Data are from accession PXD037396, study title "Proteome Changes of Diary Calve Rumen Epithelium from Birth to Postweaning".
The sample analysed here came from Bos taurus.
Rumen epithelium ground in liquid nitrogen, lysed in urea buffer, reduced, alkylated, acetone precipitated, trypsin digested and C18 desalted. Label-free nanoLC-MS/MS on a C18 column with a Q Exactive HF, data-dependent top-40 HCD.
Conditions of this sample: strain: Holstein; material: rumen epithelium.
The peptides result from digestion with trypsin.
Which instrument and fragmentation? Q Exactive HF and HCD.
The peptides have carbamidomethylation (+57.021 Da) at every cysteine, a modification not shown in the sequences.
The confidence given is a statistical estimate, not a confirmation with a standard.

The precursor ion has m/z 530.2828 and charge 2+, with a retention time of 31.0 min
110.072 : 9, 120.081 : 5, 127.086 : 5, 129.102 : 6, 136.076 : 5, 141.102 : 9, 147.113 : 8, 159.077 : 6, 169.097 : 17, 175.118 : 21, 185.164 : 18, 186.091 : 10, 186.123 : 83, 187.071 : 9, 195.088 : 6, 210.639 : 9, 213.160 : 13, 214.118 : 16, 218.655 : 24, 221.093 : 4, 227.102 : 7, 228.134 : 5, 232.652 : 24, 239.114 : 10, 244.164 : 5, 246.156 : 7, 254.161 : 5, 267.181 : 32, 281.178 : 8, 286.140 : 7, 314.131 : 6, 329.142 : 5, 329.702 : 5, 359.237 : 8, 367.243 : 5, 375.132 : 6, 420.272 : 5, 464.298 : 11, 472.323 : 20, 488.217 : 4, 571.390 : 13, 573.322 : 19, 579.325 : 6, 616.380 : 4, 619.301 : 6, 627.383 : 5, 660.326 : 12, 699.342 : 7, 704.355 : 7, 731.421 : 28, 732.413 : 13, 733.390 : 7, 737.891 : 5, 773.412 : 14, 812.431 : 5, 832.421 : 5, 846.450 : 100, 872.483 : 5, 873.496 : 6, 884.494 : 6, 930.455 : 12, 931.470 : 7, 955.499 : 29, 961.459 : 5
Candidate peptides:
* NVDCVLLAR [very high]
Chemical formula: C44H78N14O14S | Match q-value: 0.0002 | Organism: Bos taurus | Measured neutral mass: 1058.551 Da
Ions assigned: y1 +R at 175.118 | y2 +A at 246.156 | y3 +L at 359.237 | y4 +L at 472.323 | y5 +V at 571.390 | y6 +C at 731.421 | y7 +D at 846.450 | b2 +NV at 214.118 | b3 +D at 329.142 | a2 at 186.123 | int VDC at 375.132 | int DCVL at 488.217
Probable second peptide in the scan: LPRPPPPEMPESLK, 3+, precursor 529.96. Ions: y1 at 147.113 | b3 at 367.243 | b4 at 464.298 | y5 at 573.322 | b8 at 884.494 | y8 at 930.455